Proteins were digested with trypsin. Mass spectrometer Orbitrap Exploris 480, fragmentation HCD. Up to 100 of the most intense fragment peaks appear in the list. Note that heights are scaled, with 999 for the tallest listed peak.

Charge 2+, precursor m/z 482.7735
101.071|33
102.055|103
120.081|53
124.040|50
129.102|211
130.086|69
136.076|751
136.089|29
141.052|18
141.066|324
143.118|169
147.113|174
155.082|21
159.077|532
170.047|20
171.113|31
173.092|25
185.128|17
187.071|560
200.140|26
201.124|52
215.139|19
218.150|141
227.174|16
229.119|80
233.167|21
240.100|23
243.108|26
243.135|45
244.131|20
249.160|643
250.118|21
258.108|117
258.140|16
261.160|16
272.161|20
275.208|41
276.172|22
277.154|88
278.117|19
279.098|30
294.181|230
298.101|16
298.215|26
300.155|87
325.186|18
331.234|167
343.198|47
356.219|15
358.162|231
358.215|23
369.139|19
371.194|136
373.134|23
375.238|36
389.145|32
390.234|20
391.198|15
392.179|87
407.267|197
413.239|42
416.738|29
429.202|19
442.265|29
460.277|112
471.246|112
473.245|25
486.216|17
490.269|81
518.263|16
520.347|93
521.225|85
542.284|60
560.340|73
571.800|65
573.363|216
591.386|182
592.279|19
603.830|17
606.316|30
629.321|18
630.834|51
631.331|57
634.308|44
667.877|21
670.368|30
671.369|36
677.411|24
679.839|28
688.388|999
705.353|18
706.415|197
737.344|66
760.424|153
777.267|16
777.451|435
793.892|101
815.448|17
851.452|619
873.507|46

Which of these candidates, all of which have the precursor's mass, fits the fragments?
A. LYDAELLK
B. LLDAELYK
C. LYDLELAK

Choose C, LYDLELAK. Matched ions (b and y): 7 for A, 5 for B and 10 for C.

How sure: confident
Annotated peaks: y1 147.113; y2 218.150; y3 331.234; y4 460.277; y5 573.363; y6 688.388; y7 851.452; b2 277.154; b3 392.179; b5 634.308; y1-18 129.102; y1-17 130.086; y2-18 200.140; y2-17 201.124; y4-18 442.265; a2 249.160; a5 606.316; int LA 185.128; int LE-28 215.139; int DL 229.119; int LE 243.135; int YD 279.098; int LEL 356.219; int DLE 358.162; int DLEL 471.246; int YDLE 521.225; imm E 102.055; imm Y 136.076
Likely also present: GLQNYIAEGLDKK (3+), giving b2 171.113; y2 275.208; y3 390.234; y5 560.340; y7 760.424; y8 873.507